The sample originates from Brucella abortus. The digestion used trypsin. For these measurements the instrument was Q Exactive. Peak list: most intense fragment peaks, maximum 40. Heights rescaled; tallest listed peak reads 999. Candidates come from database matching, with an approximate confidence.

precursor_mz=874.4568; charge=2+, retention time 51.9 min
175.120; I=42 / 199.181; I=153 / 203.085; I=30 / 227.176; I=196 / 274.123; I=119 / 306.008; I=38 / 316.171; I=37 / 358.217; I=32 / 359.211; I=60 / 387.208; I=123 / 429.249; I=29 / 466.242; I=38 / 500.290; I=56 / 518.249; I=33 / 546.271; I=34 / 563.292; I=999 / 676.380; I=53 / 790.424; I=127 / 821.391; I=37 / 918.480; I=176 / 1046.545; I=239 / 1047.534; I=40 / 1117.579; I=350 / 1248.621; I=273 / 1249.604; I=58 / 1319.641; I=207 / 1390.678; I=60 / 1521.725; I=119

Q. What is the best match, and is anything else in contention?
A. IIMAAMAQQNIPYQR
Conf.: 99%

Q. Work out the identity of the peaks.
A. 175.120 = y1; 199.181 = a2; 203.085 = internal MA; 227.176 = b2; 274.123 = internal MAA; 316.171 = internal IMA; 358.217 = b3; 387.208 = internal IMAA; 429.249 = b4; 466.242 = y3; 500.290 = b5; 546.271 = y4-NH3; 563.292 = y4; 676.380 = y5; 790.424 = y6; 918.480 = y7; 1046.545 = y8; 1117.579 = y9; 1248.621 = y10; 1319.641 = y11; 1390.678 = y12; 1521.725 = y13

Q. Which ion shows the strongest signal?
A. Peak m/z 563.292 -> y4: the last 4 residues (PYQR), charge 1+.

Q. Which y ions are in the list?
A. y1, y3, y4, y5, y6, y7, y8, y9, y10, y11, y12 and y13.

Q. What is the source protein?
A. DUF4167 domain-containing protein (BruAb1_1844, Q57B26), residues 72 to 86.

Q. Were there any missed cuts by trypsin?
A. None.